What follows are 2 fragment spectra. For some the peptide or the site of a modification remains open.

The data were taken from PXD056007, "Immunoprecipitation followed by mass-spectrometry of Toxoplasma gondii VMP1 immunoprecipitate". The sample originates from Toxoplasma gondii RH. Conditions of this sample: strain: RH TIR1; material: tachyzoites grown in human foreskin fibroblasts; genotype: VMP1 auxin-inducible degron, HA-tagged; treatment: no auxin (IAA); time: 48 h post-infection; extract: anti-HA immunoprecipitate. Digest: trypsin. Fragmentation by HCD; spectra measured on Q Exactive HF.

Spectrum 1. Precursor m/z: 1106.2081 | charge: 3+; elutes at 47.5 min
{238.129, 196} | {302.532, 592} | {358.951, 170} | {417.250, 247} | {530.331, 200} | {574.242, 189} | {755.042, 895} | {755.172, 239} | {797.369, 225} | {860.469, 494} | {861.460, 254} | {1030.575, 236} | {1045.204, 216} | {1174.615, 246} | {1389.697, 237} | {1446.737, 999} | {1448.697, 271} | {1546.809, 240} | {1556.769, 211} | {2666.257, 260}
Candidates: {"LADNC[+57.0215]TGLQGFLM[+15.9949]FNAVGGGTGSGLGC[+57.0215]LLLER picked at isotope +2": "55%"}
Interpreted peaks: 417.25 = y3, 530.33 = y4, 860.47 = y7, 1030.58 = y9, 1174.62 = y11, 1446.74 = y15

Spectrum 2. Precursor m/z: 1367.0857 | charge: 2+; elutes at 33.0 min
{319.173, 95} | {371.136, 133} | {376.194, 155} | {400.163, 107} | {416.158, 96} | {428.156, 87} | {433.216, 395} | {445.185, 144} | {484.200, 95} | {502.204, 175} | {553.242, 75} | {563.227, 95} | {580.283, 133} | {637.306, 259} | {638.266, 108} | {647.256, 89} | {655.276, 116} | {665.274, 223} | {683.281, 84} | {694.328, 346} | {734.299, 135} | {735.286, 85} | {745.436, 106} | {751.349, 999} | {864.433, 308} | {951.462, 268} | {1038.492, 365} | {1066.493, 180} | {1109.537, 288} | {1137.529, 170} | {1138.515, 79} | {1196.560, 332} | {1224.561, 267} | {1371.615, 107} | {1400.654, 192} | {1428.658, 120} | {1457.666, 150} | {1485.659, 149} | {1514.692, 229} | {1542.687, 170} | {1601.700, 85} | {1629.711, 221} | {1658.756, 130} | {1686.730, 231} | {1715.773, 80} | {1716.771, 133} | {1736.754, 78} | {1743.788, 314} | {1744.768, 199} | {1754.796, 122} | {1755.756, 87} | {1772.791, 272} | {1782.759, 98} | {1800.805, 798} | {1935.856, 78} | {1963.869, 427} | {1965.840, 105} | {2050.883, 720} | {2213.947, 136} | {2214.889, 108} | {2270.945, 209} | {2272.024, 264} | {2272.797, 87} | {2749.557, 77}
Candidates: unassigned